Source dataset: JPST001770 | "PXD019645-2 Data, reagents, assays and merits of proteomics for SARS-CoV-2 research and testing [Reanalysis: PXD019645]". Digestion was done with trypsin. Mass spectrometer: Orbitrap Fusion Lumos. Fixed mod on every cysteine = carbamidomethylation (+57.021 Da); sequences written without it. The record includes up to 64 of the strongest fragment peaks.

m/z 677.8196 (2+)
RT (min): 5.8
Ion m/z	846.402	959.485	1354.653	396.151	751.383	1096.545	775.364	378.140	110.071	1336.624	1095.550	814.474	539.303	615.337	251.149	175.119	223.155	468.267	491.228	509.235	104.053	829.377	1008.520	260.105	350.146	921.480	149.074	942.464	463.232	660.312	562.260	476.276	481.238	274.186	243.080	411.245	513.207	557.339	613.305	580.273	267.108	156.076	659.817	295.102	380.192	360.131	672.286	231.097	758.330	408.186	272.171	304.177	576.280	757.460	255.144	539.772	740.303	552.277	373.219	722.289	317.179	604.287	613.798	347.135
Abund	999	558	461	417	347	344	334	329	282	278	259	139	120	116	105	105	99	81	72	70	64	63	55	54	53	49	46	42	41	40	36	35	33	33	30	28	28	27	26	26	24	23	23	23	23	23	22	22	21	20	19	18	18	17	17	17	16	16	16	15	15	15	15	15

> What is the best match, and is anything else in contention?
1. EEHLACFGHVR - 0.99

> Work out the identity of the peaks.
110.071 Imm-H | 175.119 y1 | 223.155 int. HL-CO | 231.097 a2 | 251.149 int. HL | 267.108 int. EH | 274.186 y2 | 378.140 b3-H2O | 380.192 int. EHL | 396.151 b3 | 411.245 y3 | 468.267 y4 | 481.238 a4 | 491.228 b4-H2O | 509.235 b4 | 552.277 a5 | 562.260 b5-H2O | 580.273 b5 | 604.287 y10-H2O++ | 615.337 y5 | 722.289 b6-H2O | 740.303 b6 | 775.364 y6 | 829.377 y7-NH3 | 846.402 y7 | 942.464 y8-NH3 | 959.485 y8 | 1096.545 y9

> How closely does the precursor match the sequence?
The calculated m/z comes out at 677.8197, for an error of -0.1 ppm.

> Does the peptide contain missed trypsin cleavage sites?
None present.

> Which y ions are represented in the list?
y1, y2, y3, y4, y5, y6, y7, y8 and y9.

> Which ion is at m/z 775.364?
The ion y6 accounts for m/z 775.364: the last 6 residues (CFGHVR), charge 1+.